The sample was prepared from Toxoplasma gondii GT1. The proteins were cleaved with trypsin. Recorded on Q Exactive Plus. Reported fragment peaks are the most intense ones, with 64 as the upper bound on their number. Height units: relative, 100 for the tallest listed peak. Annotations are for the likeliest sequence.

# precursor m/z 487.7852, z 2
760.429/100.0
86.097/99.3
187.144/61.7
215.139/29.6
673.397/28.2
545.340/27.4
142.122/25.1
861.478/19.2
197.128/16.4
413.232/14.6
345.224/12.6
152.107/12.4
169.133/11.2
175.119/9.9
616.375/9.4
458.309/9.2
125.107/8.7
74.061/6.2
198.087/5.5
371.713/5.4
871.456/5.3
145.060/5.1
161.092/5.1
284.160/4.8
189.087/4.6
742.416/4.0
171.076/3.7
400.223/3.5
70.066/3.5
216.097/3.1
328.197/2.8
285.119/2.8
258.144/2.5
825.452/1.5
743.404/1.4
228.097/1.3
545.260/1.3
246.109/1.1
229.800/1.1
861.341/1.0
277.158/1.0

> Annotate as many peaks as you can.
immonium T: 74.061
immonium L/I: 86.097
internal SG: 145.060
internal TS-CO: 161.092
internal TS-H2O: 171.076
y1+: 175.119
a2+: 187.144
internal TS: 189.087
b2-H2O+: 197.128
internal SGA-H2O: 198.087
b2+: 215.139
internal SGA: 216.097
internal TSG-H2O: 228.097
internal TSG: 246.109
internal SLG: 258.144
b3-H2O+: 284.160
y3-NH3+: 328.197
y3+: 345.224
y8-H2O++: 371.713
y4+: 458.309
y5+: 545.340
y6+: 616.375
y7+: 673.397
y8-H2O+: 742.416
y8-NH3+: 743.404
y8+: 760.429
y9+: 861.478

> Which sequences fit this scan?
#1 LTSGASLGLR [99%]

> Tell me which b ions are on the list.
b2.

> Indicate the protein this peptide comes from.
Rhoptry protein ROP1 (TGGT1_309590, S7W7R3), residues 368 to 377.

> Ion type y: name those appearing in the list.
y1, y3, y4, y5, y6, y7, y8 and y9.

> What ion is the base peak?
The peak at m/z 760.429 belongs to y8+, i.e. the last 8 residues (SGASLGLR), charge 1+.